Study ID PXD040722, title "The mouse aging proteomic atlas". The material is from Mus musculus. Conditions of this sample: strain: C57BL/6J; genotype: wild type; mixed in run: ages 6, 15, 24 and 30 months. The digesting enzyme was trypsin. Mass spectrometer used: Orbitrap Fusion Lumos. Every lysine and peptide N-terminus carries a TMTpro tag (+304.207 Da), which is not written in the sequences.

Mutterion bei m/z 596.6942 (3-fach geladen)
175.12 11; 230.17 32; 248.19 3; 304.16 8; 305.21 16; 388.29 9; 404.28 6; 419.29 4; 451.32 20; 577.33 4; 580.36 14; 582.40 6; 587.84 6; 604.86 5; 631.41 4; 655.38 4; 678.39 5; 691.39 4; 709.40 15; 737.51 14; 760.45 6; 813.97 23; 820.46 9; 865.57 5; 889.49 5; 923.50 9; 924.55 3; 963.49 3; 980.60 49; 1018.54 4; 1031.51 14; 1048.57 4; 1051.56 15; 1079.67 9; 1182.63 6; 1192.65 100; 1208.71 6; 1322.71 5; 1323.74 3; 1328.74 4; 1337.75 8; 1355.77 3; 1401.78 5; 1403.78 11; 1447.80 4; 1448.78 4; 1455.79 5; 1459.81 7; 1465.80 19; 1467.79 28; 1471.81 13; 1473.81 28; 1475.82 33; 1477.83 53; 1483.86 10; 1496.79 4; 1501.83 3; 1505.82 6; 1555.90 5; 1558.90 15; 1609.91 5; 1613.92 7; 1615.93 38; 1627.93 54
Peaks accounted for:
451.32	y1 +K
580.36	y2 +E
709.40	y3 +E
923.50	y5 +DV
1051.56	y6 +Q
737.51	b1 +K
865.57	b2 +Q
980.60	b3 +D
1079.67	b4 +V
1208.71	b5 +E
604.86	b5 2+
1337.75	b6 +E
691.39	y3-H2O
305.21	tag ion
Call: KQDVEEK [almost certain]
Chemical formula: C60[13C]21H137N13[15N]6O24; Error: -0.2 ppm; Matched intensity: 23%; Backbone bonds with an ion: 6 of 6; Protein match: Isoform 3 of Titin (Ttn, A2ASS6-3); Protein's organism: Mus musculus; Order not fixed by the main ion series: none